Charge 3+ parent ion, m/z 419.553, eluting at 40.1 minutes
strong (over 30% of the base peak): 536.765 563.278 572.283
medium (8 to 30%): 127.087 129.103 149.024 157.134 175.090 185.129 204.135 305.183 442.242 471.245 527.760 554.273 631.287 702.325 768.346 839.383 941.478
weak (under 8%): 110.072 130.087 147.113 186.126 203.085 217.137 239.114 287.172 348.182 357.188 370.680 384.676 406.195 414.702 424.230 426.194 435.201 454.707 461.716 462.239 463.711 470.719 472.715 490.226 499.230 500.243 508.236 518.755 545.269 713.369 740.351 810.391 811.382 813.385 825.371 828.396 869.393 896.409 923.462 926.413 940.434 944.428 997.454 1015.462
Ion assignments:
y1: 147.113
y2: 204.135
y3: 305.183
y4: 442.242
y6: 713.369
y6++: 357.188
y7: 828.396
y7++: 414.702
y8: 941.478
y8++: 471.245
y9++: 536.765
y10++: 572.283
b2: 185.129
y1-H2O: 129.103
y1-NH3: 130.087
y2-H2O: 186.126
y3-H2O: 287.172
y4-H2O: 424.230
y6-H2O++: 348.182
y7-H2O: 810.391
y8-H2O: 923.462
y8-H2O++: 462.239
y9-H2O++: 527.760
y10-H2O++: 563.278
a2: 157.134
internal AM-CO: 175.090
internal AM: 203.085
internal HT: 239.114
Imm-H: 110.072
Interpretation: IAMLDRDHTGK
How sure: high
Modified residues: none
Formula: C52H89N17O17S
Calculated monoisotopic mass: 1255.6343 Da
Neutral mass: 1255.637 Da

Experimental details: Sample: Homo sapiens. Frag. method: HCD.